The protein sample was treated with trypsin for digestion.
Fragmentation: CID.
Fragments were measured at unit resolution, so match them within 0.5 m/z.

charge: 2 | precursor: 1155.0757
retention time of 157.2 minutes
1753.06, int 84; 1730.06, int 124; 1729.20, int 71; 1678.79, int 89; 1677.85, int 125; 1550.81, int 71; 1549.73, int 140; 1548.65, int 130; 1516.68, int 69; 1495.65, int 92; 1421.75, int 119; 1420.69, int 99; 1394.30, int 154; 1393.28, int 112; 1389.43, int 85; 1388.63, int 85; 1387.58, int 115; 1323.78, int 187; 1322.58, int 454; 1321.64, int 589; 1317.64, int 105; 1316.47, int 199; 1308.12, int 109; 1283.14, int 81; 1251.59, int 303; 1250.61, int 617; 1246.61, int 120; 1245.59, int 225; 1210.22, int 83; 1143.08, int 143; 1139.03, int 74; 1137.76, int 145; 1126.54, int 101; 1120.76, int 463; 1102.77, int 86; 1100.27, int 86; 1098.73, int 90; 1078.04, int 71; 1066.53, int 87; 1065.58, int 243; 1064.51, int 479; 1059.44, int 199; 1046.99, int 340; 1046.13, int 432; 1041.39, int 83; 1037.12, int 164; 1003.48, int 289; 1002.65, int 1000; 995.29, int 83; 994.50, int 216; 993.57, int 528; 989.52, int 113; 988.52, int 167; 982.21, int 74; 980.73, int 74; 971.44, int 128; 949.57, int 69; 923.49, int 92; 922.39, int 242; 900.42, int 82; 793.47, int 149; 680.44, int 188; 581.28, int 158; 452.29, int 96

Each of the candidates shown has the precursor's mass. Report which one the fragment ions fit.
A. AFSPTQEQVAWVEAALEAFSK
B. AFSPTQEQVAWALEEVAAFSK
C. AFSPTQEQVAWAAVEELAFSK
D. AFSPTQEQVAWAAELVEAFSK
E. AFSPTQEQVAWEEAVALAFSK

D, namely AFSPTQEQVAWAAELVEAFSK. b and y ions matched in the spectrum: 14 for A, 14 for B, 16 for C, 21 for D and 12 for E.

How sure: very high
Fragment annotation: y18^2 at 1002.65, y11 at 1250.61, y12 at 1321.64, y9 at 993.57, y10 at 1064.51, y12 M+1 at 1322.58, y19^2 at 1046.13, y11 M+1 at 1251.59, y10 M+1 at 1065.58, y8 at 922.39, b11 at 1245.59, y9 M+1 at 994.50, b10 at 1059.44, b12 at 1316.47, y6 at 680.44, b9 at 988.52, y19-18^2 at 1037.12, y5 at 581.28, y7 at 793.47, y14 M+1 at 1549.73, y14 at 1548.65, b9-17 at 971.44, y15 at 1677.85, b11 M+1 at 1246.61, b13 at 1387.58, b9 M+1 at 989.52, b12 M+1 at 1317.64, y13 at 1420.69, y4 at 452.29, y8 M+1 at 923.49, y15 M+1 at 1678.79, b13 M+1 at 1388.63, b10-18 at 1041.39, b14 at 1516.68